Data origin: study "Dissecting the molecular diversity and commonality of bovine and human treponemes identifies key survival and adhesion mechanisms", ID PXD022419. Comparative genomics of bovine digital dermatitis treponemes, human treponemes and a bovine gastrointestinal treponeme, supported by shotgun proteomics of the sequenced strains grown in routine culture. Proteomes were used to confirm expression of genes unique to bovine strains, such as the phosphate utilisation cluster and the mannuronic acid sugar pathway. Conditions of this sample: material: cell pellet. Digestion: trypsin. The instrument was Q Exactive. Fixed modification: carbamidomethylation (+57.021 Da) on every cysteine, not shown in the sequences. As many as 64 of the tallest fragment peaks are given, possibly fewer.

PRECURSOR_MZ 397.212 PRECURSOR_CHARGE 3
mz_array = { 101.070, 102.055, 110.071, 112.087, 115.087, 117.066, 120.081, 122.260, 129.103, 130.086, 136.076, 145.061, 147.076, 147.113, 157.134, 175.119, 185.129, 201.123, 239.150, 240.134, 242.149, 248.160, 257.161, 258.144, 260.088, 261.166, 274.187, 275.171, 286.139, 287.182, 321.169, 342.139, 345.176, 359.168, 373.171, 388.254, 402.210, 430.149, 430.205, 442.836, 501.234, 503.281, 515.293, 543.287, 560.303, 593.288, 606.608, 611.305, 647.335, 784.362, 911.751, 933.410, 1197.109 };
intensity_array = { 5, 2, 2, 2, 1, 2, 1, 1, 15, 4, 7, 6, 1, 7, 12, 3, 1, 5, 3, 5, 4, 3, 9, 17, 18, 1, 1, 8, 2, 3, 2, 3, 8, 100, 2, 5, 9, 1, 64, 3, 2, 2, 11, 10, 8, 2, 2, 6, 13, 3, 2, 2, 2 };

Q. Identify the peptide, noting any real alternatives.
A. RSDALSGDIQK
Estimated confidence: 99%

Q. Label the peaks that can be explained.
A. 101.070 (Imm-Q); 112.087 (Imm-R-NH3); 117.066 (int(SG-CO)); 129.103 (y1-H2O); 130.086 (y1-NH3); 145.061 (int(SG)); 147.113 (y1); 157.134 (int(AL-CO)); 185.129 (int(AL)); 201.123 (int(LS)); 242.149 (int(IQ)); 257.161 (y2-H2O); 258.144 (y2-NH3); 260.088 (int(SGD)); 275.171 (y2); 286.139 (int(GDI)); 342.139 (b3-NH3); 345.176 (y10 3+); 359.168 (b3); 373.171 (int(LSGD)); 388.254 (y3); 402.210 (a4); 430.205 (b4); 503.281 (y4); 515.293 (a5); 543.287 (b5); 560.303 (y5); 647.335 (y6); 784.362 (b8-H2O)